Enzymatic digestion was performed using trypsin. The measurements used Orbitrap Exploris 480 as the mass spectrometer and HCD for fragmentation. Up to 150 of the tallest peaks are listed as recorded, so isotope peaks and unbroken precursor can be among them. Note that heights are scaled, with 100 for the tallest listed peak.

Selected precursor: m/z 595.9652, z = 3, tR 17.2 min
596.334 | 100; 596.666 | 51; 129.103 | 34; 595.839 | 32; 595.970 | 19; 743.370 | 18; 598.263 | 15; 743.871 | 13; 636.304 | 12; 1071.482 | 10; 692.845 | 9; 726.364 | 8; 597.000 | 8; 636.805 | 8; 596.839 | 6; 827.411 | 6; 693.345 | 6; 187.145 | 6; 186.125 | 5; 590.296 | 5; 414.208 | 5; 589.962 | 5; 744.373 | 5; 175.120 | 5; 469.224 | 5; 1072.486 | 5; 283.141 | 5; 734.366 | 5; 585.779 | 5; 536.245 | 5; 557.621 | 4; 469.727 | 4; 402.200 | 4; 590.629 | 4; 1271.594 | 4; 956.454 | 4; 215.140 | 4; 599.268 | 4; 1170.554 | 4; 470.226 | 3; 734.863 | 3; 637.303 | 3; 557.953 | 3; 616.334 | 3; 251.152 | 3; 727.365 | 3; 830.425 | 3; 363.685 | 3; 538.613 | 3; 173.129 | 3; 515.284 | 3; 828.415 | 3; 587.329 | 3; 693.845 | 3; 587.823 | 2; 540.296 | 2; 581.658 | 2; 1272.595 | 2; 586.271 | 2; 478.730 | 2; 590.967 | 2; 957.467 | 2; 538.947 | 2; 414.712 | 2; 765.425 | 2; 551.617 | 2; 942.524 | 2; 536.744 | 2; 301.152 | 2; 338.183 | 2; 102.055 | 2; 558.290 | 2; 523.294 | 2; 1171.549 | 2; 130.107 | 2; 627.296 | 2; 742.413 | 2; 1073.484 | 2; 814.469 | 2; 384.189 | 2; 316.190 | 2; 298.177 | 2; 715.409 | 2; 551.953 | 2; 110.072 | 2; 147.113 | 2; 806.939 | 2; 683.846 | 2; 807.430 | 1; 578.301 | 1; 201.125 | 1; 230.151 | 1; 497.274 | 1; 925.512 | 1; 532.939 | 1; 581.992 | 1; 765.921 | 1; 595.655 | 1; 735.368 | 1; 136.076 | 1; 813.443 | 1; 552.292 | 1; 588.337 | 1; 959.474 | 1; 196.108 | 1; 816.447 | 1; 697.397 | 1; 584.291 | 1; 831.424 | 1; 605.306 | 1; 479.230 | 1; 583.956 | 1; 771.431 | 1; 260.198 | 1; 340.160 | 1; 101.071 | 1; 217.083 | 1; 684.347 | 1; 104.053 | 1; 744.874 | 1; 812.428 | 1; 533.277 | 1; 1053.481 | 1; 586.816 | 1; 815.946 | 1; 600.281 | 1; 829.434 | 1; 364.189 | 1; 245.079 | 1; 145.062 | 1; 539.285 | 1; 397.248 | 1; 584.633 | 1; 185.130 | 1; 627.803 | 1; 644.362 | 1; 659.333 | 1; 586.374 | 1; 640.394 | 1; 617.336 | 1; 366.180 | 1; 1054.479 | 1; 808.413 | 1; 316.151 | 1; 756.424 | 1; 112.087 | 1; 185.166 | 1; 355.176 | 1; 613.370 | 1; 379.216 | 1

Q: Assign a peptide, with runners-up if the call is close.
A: DGKTLTVDETKEMYR
Estimated probability: 0.99

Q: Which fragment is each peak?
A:
- y12^2, 743.370
- y4, 598.263
- y12^2 iso1, 743.871
- y10^2, 636.304
- y8, 1071.482
- y11^2, 692.845
- y5, 726.364
- y10^2 iso1, 636.805
- y6, 827.411
- y11^2 iso1, 693.345
- internal TL-CO, 187.145
- internal GK, 186.125
- precursor-H2O^3 iso1, 590.296
- y6^2, 414.208
- precursor-H2O^3, 589.962
- y12^2 iso2, 744.373
- y1, 175.120
- y3, 469.224
- y8 iso1, 1072.486
- b3-H2O, 283.141
- y12-H2O^2, 734.366
- y9^2, 585.779
- y8^2, 536.245
- y14^3, 557.621
- b4, 402.200
- precursor-H2O^3 iso2, 590.629
- y10, 1271.594
- y7, 956.454
- internal TL, 215.140
- y4 iso1, 599.268
- y9, 1170.554
- y12-H2O^2 iso1, 734.863
- y10^2 iso2, 637.303
- y14^3 iso1, 557.953
- b6, 616.334
- y5 iso1, 727.365
- b8, 830.425
- y5^2, 363.685
- y13^3, 538.613
- internal TV-CO, 173.129
- b5, 515.284
- y6 iso1, 828.415
- y11^2 iso2, 693.845
- y10 iso1, 1272.595
- y7^2, 478.730
- precursor-H2O^3 iso3, 590.967
- y13^3 iso1, 538.947
- y6^2 iso1, 414.712
- y8^2 iso1, 536.744
- b3, 301.152
- y2, 338.183
- immonium E, 102.055
- y14^3 iso2, 558.290
- y9 iso1, 1171.549
- y10-H2O^2, 627.296
- y8 iso2, 1073.484
- b4-H2O, 384.189
- internal TLT, 316.190
- internal TLT-H2O, 298.177
- b7, 715.409
- y11-H2O^2, 683.846
- internal TV, 201.125
- internal KT, 230.151
- b5-H2O, 497.274
- y12-H2O^2 iso2, 735.368
- immonium Y, 136.076
- a6, 588.337
- b9, 959.474
- b7-H2O, 697.397
- b8 iso1, 831.424
- y7^2 iso1, 479.230
- internal DE-CO, 217.083
- y11-H2O^2 iso1, 684.347
- immonium M, 104.053
- y12^2 iso3, 744.874
- y8-H2O, 1053.481
- y5^2 iso1, 364.189
- internal DE, 245.079
- a2, 145.062
- y13^3 iso2, 539.285
- b12^2, 659.333
- b6 iso1, 617.336
- y8-H2O iso1, 1054.479
- internal TVD, 316.151
- immonium R-NH3, 112.087
- y5-NH3^2, 355.176